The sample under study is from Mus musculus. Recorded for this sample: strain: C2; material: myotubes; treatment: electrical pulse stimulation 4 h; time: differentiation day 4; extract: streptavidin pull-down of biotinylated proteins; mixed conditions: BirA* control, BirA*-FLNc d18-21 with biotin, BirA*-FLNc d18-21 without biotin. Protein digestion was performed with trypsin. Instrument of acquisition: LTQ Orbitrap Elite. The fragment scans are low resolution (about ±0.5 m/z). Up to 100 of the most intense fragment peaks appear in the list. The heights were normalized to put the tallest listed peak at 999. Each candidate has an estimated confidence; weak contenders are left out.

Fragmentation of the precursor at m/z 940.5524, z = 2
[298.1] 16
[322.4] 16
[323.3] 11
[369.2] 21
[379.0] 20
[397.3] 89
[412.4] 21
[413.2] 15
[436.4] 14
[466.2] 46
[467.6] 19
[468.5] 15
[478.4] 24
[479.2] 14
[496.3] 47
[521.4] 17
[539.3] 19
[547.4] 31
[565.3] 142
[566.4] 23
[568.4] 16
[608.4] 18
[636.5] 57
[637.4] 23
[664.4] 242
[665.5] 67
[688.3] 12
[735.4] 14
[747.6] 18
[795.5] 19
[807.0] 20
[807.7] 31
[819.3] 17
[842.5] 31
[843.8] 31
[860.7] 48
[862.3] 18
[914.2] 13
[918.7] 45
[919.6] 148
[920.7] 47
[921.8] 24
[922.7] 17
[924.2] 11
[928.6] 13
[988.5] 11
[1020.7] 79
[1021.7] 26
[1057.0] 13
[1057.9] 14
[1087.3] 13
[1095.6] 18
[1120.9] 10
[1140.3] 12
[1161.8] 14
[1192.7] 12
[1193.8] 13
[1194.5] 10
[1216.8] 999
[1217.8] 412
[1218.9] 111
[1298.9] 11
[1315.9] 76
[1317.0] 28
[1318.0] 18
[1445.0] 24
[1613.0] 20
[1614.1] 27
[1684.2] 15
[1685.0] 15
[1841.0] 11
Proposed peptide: VPAPAEVPVTPPTLVSGLK(+8.01)
ID confidence: 99%
Calculated monoisotopic mass: 1879.0910 Da
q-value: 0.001
From protein: Titin (Ttn, A2ASS6)
Residues: 935-953
Precursor neutral mass: 1879.090 Da
Identified fragments: y4 412.4, y9 919.6, y10 1020.7, y12 1216.8, y13 1315.9, y14 1445.0, y16 2+ 807.0, b6 565.3, b7 664.4, b9 860.7, b6-H2O 547.4, b9-H2O 842.5, a7 636.5, b6 isotope 566.4, b7 isotope 665.5, y9 isotope 920.7, y10 isotope 1021.7, y12 isotope 1217.8, y13 isotope 1317.0